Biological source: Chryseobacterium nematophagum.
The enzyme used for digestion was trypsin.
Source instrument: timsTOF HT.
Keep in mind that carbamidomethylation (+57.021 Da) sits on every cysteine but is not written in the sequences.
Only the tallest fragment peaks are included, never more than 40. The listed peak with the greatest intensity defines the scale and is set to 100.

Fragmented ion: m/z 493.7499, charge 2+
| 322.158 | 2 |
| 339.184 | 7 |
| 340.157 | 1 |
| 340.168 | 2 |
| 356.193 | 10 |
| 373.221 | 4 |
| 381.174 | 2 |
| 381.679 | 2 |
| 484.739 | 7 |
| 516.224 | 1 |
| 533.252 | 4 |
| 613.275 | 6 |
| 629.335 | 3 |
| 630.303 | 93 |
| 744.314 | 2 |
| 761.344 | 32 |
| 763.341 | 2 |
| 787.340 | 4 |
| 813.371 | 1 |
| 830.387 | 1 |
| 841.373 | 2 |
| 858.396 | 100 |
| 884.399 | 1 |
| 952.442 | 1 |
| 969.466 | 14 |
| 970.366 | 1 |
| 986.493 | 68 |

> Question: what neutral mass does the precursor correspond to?
With 1.00728 as the proton mass, (m/z − 1.00728) × 2 = 985.485 Da.

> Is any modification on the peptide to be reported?
No, there is none to report.

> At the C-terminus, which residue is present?
Arginine, written R.

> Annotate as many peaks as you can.
y(7) = 858.396, y(5) = 630.303, parent = 986.493, y(6) = 761.344, y(3)-NH3 = 356.193, b(3)-H2O = 339.184, parent-H2O^2 = 484.739, y(5)-NH3 = 613.275, y(3) = 373.221, y(4) = 533.252, y(6)-NH3 = 744.314, y(7)-NH3 = 841.373, b(3)-NH3 = 340.168, y(6)^2 = 381.174, y(4)-NH3 = 516.224

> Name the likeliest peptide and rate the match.
  KPMPCPTR	99%

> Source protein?
Gliding motility-associated C-terminal domain-containing protein (D1631_12535, A0A3M7TGJ1), residues 215 to 222; number of other genes with the same peptide: 1.

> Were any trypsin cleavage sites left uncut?
Missed sites: 0.

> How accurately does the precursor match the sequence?
We calculate m/z 493.7491, so the error is +1.5 ppm.

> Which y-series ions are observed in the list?
y3, y4, y5, y6 and y7.